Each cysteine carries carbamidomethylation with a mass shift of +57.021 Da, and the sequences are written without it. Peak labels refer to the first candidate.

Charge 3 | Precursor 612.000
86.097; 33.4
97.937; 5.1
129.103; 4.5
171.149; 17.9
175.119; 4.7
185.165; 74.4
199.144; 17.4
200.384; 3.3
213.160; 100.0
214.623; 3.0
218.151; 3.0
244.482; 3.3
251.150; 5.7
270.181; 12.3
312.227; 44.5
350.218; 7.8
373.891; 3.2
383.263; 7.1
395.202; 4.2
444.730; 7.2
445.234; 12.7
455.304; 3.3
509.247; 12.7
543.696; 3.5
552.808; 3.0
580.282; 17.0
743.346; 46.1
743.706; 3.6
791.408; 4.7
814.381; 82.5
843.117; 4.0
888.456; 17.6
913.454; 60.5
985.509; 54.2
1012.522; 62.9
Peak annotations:
  218.15 y2 +AK
  791.41 y8
  888.46 y9 +P
  444.73 y9^2
  985.51 y10 +P
  251.15 b2 +LH
  350.22 b3 +V
  129.10 y1-H2O
  86.10 immonium L/I
Proposed sequence: LHVIEVGTPPAGNSPFAK
Assignment confidence: 90%
Could also be: nothing close
Theoretical neutral mass: 1832.9785 Da
Explained intensity: 18%
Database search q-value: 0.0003
Source protein: Clathrin heavy chain (NEMVEDRAFT_v1g163153, A7RVC0)
Position in protein: 228-245

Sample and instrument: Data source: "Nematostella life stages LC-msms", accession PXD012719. Derived from Nematostella vectensis. Protease: trypsin. Mass spectrometer: Q Exactive. Processing: isotope clusters collapsed and converted to charge 1; other peaks left as measured.